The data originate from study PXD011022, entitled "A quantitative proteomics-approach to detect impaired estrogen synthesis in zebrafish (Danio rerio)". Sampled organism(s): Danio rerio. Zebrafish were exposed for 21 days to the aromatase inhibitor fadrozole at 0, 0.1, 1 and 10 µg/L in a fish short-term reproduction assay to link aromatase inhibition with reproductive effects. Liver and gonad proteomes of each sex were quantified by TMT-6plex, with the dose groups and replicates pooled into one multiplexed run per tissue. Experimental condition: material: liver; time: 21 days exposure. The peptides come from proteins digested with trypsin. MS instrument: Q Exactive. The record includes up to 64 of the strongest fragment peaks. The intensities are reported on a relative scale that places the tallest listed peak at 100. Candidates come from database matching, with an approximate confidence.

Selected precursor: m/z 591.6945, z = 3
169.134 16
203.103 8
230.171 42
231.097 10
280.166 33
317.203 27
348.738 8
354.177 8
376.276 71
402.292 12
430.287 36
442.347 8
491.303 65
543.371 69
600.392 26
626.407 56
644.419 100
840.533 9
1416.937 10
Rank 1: [+229.1629]-SILTPVTELVDK[+229.1629] (99%)
Monoisotopic mass: 1772.0701 Da
Error: -4.7 ppm
Backbone bonds with an ion: 7 of 11
Protein match: Apolipoprotein Bb, tandem duplicate 1 isoform X1 (apobb.1, A0A8M2B7H0)
Protein's organism: Danio rerio
Precursor neutral mass: 1772.062 Da
Stretches of unproven order: P5-V6, T7-V10
Peak labels: y1 (376.276), y2 (491.303), b1 (317.203), b2 (430.287), b3 (543.371), b4 (644.419), b6 (840.533), b4-H2O (626.407), a2 (402.292), TE-CO internal (203.103), TE internal (231.097), tag ion (230.171)